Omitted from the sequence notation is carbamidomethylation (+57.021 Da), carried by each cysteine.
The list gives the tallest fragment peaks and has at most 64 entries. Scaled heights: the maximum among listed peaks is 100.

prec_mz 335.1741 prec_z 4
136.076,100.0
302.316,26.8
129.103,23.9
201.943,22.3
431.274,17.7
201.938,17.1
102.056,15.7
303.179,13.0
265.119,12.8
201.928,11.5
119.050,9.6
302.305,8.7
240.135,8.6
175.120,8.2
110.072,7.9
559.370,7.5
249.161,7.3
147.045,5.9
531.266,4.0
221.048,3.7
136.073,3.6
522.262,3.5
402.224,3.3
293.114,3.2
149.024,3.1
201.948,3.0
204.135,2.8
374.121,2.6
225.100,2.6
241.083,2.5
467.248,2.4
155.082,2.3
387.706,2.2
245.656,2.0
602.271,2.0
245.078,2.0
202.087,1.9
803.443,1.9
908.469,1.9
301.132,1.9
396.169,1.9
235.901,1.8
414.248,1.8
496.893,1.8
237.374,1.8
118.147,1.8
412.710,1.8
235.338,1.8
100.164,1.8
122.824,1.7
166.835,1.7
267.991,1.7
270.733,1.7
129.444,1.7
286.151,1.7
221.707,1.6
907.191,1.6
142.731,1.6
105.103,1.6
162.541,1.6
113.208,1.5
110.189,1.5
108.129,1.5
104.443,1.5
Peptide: IYEEDEKKQR (high, 99%)
Mods: none
Formula: C57H92N16O21
Calculated monoisotopic mass: 1336.6623 Da
Bonds covered: 6 of 9
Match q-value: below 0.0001
From protein: Glyoxalase domain-containing protein 4 (GLOD4, A0AAF6DM94)
Position in protein: 163-172
Protein's organism: Bos taurus
Measured neutral mass: 1336.667 Da
Peak identities: {"y1": 175.120, "y2": 303.179, "y3": 431.274, "y4": 559.370, "y6": 803.443, "y6++": 402.224, "y8++": 531.266, "y2-NH3": 286.151, "y3-NH3": 414.248, "y8-H2O++": 522.262, "a2": 249.161, "int ED": 245.078, "int YE-CO": 265.119, "int YE": 293.114, "int EED": 374.121, "E immonium": 102.056, "Y immonium": 136.076}

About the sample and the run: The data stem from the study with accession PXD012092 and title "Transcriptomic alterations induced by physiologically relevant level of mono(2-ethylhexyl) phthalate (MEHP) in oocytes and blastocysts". The sample comes from Bos taurus. The study tests whether a physiologically relevant residual level of MEHP (20 nM) during in vitro maturation of bovine oocytes alters the oocytes and the blastocysts derived from them. The oocytes were matured with or without MEHP for 22 h, and a feasibility proteomic comparison was made on pools of 200 mature oocytes per group (control and MEHP). Proteins were proteolysed with trypsin. The data come from Q Exactive.